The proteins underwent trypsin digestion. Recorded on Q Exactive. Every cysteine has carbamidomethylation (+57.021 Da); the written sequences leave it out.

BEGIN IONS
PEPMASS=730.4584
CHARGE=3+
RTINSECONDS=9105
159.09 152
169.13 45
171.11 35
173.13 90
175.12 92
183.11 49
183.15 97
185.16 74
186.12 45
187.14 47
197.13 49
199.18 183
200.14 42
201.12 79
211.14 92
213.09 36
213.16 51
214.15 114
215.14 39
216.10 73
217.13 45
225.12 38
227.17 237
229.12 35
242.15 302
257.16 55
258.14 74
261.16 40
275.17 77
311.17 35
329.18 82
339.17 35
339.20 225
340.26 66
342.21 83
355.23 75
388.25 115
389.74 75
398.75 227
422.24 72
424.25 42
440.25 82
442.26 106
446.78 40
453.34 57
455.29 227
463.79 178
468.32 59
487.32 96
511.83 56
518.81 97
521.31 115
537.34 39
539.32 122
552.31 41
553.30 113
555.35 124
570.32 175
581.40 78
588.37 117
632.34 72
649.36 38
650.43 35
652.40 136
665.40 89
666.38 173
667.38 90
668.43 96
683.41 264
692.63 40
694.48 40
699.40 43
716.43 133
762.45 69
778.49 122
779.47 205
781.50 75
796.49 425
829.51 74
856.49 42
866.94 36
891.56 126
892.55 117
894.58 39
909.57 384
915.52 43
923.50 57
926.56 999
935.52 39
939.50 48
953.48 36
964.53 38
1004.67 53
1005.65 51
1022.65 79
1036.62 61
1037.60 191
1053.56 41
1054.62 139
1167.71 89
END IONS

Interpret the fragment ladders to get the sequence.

Precursor (3+) at m/z 730.4584: neutral mass 2188.353 Da.

The y ions, taken from the C-terminus, build up from water plus a proton (19.018):
y2 275.17: +256.15 = tentatively K + Q, order unknown
y3 388.25: +113.08 = L/I
y4 487.32: +99.07 = V
y5 588.37: +101.05 = T
y6 716.43: +128.06 = Q
y7 829.51: +113.08 = L/I
y8 926.56: +97.05 = P
y9 1054.62: +128.06 = Q
y10 1167.71: +113.09 = L/I
What remains between the final y ion and the whole peptide (MH+)? 1021.65 = a gap (residues unknown)

Here is the b series, read from the N-terminus and starting from a proton (1.007):
b2 242.15: +241.14 = tentatively L/I + Q, order unknown
b3 329.18: +87.03 = S
b5 570.32: +241.14 = tentatively L/I + Q, order unknown
b6 683.41: +113.09 = L/I
b7 796.49: +113.08 = L/I
b8 909.57: +113.08 = L/I
b9 1022.65: +113.08 = L/I

Partial sequence: {241.14}S{241.14}LLLLLQPLQTVL{256.15}. L stands for leucine or isoleucine, which have the same mass.

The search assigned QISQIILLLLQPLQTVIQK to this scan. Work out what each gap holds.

The gap of 241.14 is QI, calculated 241.143.
The gap of 241.14 is QI, calculated 241.143.
The gap of 256.15 is QK, calculated 256.154.
Its calculated mass is 2188.356 Da, and the precursor gives 2188.353.

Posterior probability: 95%
Peak labels: internal-IS-CO (173.13) | internal-IS-H2O (183.11) | internal-PL-CO (183.15) | internal-VI-CO (185.16) | internal-II-CO (199.18) | internal-IS (201.12) | internal-PL (211.14) | internal-VI (213.16) | a2 (214.15) | internal-SQ (216.10) | b2-NH3 (225.12) | internal-II (227.17) | b2 (242.15) | y2-H2O (257.16) | y2-NH3 (258.14) | y2 (275.17) | b3-H2O (311.17) | b3 (329.18) | internal-LQP (339.20) | internal-IIL (340.26) | internal-QII (355.23) | y3 (388.25) | internal-PLQT (440.25) | internal-ISQI (442.26) | internal-IILL (453.34) | y8++ (463.79) | internal-QIIL (468.32) | y4 (487.32) | y9-H2O++ (518.81) | internal-PLQTV (539.32) | b5-H2O (552.31) | b5-NH3 (553.30) | b5 (570.32) | y5 (588.37) | internal-PLQTVI (652.40) | b6-H2O (665.40) | b6-NH3 (666.38) | b6 (683.41) | y6-NH3 (699.40) | y6 (716.43) | b7-NH3 (779.47) | b7 (796.49) | y7 (829.51) | b8-H2O (891.56) | b8-NH3 (892.55) | b8 (909.57) | y8 (926.56) | b9 (1022.65) | y9-H2O (1036.62) | y9-NH3 (1037.60) | y9 (1054.62) | y10 (1167.71)